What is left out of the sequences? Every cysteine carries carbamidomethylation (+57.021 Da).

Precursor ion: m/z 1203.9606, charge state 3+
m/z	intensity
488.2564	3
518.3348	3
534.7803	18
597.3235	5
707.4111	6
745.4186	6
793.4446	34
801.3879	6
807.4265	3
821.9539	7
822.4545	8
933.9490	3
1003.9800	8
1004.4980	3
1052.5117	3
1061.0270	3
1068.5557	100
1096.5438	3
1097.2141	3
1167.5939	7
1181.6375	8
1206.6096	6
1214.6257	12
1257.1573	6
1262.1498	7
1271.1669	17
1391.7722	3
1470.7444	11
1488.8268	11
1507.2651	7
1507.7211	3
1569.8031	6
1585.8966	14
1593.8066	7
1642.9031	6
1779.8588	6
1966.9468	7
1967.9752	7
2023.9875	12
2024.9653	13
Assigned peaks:
488.2564	y5
518.3348	PPPLI internal
534.7803	y11++
597.3235	b6
793.4446	y16++
801.3879	y8
821.9539	y17++
822.4545	y17++ isotope
1003.9800	b20-NH3++
1052.5117	b21-NH3++
1061.0270	b21++
1068.5557	y11
1181.6375	y12
1214.6257	b24++
1262.1498	b25-H2O++
1271.1669	b25++
1391.7722	y14
1488.8268	y15
1585.8966	y16
1593.8066	b15
1642.9031	y17
1966.9468	b19
2023.9875	b20
Hits:
  TPLLGDGPRAPFNQEGQSTGPPPLIPGLGQQGAQGR via the M+1 peak (confidence 80%)
  TPLLGDGPRAPFNQEGQ[Deamidated]STGPPPLIPGLGQQGAQGR (confidence 5%)
Species: Homo sapiens; Neutral mass: 3608.860 Da (M+1 peak)

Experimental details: Sample from Homo sapiens. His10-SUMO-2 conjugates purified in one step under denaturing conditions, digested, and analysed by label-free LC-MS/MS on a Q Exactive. Conditions of this sample: strain: U2OS; treatment: hydroxyurea; time: 2 h; extract: His10-SUMO-2 conjugate purification (denaturing). Peptides were generated by digestion with trypsin. The fragmentation method was HCD.